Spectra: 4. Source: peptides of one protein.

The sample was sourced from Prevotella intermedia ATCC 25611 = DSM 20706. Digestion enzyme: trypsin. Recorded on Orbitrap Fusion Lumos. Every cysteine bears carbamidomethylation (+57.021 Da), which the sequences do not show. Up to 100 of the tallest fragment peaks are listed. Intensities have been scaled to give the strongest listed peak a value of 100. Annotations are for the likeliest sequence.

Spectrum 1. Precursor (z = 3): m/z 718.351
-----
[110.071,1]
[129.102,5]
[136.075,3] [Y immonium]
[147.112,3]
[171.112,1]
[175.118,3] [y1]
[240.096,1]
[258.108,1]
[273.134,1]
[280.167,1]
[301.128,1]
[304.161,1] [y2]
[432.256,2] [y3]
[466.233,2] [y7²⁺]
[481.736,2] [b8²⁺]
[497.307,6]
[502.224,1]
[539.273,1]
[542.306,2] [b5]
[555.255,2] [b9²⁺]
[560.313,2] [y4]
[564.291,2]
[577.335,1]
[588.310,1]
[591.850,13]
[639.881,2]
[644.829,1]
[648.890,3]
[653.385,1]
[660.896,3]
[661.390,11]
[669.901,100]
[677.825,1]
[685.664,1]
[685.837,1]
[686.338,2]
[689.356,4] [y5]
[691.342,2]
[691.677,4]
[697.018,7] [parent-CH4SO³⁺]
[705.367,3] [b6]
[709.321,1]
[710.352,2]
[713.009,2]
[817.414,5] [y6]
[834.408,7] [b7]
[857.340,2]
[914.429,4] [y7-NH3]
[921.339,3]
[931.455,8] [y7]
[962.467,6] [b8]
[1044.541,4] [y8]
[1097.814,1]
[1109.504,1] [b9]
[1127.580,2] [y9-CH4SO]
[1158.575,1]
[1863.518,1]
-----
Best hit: ARLNSYEQM[Oxidation]LNQEQKER (confidence 99%)

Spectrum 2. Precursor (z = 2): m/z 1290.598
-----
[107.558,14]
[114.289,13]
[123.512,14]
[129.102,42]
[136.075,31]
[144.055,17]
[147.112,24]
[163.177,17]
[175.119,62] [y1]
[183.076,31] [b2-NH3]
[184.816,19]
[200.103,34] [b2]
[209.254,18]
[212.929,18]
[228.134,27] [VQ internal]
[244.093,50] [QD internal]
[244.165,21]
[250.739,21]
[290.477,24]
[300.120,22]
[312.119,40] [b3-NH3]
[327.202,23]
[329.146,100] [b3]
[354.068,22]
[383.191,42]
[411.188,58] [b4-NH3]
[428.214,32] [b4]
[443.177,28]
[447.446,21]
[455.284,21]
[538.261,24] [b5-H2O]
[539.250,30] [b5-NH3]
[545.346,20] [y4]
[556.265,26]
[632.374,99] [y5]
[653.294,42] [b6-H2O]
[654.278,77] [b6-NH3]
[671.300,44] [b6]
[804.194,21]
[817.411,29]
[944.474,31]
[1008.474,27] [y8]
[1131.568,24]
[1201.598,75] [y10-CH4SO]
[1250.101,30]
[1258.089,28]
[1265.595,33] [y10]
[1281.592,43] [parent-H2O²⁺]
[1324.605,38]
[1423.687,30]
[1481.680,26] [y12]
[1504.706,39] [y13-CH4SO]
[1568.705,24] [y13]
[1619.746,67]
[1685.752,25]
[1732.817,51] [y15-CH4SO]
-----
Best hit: QAEVQDIIDSTDAWNM[Oxidation]DSKLER (confidence 99%)

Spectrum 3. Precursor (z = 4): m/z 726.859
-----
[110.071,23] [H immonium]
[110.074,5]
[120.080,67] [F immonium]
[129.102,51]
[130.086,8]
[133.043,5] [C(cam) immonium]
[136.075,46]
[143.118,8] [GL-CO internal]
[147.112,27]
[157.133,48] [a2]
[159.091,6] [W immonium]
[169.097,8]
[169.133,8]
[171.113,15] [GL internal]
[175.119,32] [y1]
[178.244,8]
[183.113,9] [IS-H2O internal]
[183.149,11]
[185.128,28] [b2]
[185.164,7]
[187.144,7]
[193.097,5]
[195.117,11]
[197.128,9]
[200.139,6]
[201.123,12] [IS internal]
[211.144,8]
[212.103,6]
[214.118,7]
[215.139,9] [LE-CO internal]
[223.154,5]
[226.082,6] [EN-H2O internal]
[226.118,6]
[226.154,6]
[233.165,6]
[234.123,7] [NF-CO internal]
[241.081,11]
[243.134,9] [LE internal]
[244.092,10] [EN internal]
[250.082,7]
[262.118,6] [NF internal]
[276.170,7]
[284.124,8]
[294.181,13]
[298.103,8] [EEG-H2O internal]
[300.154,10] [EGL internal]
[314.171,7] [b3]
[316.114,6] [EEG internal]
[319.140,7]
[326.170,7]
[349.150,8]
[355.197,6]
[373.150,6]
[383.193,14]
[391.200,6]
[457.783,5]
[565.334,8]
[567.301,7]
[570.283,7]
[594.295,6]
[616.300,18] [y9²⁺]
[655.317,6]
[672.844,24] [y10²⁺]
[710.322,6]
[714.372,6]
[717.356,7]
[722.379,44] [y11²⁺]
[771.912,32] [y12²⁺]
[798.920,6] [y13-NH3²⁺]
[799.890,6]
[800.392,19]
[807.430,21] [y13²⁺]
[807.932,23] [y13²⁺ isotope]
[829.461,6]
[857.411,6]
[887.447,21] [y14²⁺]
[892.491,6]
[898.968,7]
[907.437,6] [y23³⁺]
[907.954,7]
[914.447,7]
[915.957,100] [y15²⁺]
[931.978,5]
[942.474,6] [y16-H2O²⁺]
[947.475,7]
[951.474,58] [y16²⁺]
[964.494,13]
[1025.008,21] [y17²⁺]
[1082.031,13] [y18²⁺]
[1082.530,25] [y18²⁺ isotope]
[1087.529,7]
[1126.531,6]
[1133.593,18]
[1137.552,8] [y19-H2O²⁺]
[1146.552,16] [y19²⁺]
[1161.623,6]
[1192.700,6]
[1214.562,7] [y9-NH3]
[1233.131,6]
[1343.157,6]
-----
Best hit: ALEEGLENFAGCAVVISHDRWFLDR (confidence 99%)

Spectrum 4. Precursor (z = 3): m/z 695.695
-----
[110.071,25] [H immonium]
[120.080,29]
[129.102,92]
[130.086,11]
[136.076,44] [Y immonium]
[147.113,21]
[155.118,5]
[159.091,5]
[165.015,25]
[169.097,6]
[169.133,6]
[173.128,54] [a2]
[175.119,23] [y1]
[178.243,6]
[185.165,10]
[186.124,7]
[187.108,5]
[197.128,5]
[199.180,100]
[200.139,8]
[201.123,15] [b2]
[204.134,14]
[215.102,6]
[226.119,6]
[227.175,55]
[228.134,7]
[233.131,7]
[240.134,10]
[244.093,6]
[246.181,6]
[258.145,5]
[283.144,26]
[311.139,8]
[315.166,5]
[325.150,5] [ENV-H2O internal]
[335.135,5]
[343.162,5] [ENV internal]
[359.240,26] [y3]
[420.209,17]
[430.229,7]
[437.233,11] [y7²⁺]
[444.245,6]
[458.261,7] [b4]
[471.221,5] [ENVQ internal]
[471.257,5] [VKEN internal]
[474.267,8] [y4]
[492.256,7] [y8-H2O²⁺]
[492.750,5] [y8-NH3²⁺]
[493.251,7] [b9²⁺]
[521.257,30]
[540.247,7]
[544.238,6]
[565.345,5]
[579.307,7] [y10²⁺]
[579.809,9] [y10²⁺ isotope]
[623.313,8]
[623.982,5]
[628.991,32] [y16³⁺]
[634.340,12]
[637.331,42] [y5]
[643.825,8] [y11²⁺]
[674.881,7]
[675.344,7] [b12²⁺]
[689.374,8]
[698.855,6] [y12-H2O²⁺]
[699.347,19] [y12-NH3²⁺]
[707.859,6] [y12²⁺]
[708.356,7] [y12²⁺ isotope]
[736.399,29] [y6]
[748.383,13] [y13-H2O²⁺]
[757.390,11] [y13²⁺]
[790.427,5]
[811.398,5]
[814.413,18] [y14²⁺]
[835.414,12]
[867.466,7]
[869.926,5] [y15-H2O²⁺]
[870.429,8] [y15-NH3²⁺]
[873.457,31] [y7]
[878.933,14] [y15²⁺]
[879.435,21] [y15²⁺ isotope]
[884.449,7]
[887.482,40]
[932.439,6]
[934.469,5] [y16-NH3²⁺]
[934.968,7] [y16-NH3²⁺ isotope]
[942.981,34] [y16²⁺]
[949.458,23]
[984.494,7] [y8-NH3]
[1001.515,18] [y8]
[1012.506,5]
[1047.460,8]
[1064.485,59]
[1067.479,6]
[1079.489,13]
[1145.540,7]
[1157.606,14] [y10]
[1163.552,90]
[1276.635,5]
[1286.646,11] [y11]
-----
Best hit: TVKENVQEGVQHVYDALR (confidence 99%)
Probable co-eluting peptide: LIVDNSNITSEGK (2+), giving 147.113 [y1] | 204.134 [y2] | 227.175 [b2] | 420.209 [y4] | 521.257 [y5] | 634.340 [y6] | 835.414 [y8] | 949.458 [y9] | 1064.485 [y10] | 1163.552 [y11] | 1276.635 [y12]

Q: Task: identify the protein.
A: Energy-dependent translational throttle protein EttA (ettA, A0A246EX97).

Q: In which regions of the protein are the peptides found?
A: TVKENVQEGVQHVYDALR (91-108), QAEVQDIIDSTDAWNMDSKLER (136-157), ARLNSYEQMLNQEQKER (300-316), ALEEGLENFAGCAVVISHDRWFLDR (493-517).

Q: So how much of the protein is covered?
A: 82 of 565 residues covered (15%).